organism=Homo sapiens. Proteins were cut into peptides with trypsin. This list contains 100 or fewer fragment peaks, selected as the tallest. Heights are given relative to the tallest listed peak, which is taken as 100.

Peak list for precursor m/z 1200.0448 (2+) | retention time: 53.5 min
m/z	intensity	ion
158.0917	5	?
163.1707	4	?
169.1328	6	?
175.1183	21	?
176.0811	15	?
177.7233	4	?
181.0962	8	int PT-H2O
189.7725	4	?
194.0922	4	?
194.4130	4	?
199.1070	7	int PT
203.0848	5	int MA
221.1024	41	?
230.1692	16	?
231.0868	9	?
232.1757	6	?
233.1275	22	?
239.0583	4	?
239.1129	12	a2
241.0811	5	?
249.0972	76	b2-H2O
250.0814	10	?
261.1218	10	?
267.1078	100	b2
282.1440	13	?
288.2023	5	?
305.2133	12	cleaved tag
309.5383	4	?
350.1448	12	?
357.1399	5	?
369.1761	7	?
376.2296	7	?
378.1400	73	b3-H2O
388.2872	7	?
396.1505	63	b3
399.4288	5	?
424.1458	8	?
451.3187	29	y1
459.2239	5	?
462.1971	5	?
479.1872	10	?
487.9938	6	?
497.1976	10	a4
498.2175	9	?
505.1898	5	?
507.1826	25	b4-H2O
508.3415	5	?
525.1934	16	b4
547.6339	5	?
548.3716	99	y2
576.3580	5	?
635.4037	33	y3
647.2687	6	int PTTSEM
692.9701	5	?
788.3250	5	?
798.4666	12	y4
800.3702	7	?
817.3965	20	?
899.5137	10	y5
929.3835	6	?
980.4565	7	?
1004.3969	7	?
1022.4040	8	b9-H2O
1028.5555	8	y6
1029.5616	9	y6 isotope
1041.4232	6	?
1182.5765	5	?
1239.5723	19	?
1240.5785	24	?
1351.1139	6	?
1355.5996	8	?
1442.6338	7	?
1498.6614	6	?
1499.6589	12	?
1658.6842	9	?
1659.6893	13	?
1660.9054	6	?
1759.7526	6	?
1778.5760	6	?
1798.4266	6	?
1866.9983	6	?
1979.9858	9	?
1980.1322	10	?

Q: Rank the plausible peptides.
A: EHEEPTTSEMAEETYSPK[TMTpro]
Assignment confidence: confident

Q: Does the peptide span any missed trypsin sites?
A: No.

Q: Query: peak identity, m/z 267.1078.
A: For m/z 267.1078, the assignment is b2: the first 2 residues (EH), charge 1+.

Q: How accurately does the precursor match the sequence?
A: Theoretical m/z = 1200.0476, thus error = -2.4 ppm.

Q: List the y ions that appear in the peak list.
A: y1, y2, y3, y4, y5 and y6.